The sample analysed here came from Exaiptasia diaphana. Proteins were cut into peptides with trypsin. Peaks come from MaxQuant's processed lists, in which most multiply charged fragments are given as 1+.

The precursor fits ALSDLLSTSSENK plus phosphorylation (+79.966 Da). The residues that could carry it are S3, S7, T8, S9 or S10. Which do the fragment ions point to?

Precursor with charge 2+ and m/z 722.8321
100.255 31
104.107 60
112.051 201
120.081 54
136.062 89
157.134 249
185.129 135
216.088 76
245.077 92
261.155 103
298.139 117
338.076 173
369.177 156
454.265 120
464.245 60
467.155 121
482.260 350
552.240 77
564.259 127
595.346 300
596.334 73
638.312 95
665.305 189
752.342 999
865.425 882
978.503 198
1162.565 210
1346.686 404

Modified at S3: ALS(ph)DLLSTSSENK. Checked against y7+ at 752.342, y8+ at 865.425 and y9+ at 978.503: S3 fits, no fit for S7. The ions y7+ at 752.342, y8+ at 865.425 and y9+ at 978.503 fit S3 and not T8. The observation of y7+ at 752.342, y8+ at 865.425 and y9+ at 978.503 is consistent with S3 and inconsistent with S9.

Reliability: very high, 99%
Fragment annotation: 157.134 -> a2+, 185.129 -> b2+, 261.155 -> y2+, 369.177 -> b4-H3PO4+, 467.155 -> b4+, 482.260 -> b5-H3PO4+, 564.259 -> y5+, 595.346 -> b6-H3PO4+, 665.305 -> y6+, 752.342 -> y7+, 865.425 -> y8+, 978.503 -> y9+, 1162.565 -> y11-H3PO4+